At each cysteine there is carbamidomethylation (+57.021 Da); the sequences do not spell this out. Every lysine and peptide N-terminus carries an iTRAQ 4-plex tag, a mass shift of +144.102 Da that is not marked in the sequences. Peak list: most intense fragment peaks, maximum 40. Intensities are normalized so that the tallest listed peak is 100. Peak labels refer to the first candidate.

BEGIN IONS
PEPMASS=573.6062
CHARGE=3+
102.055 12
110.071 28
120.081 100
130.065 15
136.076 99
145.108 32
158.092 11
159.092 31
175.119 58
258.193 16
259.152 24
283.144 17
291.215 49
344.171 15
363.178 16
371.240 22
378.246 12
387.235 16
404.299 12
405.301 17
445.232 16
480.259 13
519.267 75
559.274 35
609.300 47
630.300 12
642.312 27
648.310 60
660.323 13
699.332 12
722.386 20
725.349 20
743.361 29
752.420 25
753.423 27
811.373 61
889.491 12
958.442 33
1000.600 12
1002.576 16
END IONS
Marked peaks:
175.12	y1 +R
519.27	y4 +GTW
648.31	y5 +E
811.37	y6 +Y
958.44	y7 +F
259.15	b1 +N
445.23	b2 +W
559.27	b3 +N
660.32	b4 +T
158.09	y1-NH3
344.17	y2-NH3
630.30	y5-H2O
642.31	b4-H2O
743.36	b5-H2O
102.06	imm E
120.08	imm F
136.08	imm Y
159.09	imm W
145.11	cleaved tag
Leading candidate: NWNTTFYEGTWR (99%)
Precursor error: -0.2 ppm; Bonds covered: 9 of 11; Protein: Calpain-1 catalytic subunit (Capn1, O35350); Position in protein: 365-376; Species: Mus musculus; Precursor neutral mass: 1717.797 Da

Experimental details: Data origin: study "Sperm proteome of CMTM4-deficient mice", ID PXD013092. organism=Mus musculus. Conditions of this sample: material: sperm; itraq mix: Cmtm4 knockout and wild type. Proteins were cut into peptides with trypsin. Spectra were acquired on Q Exactive.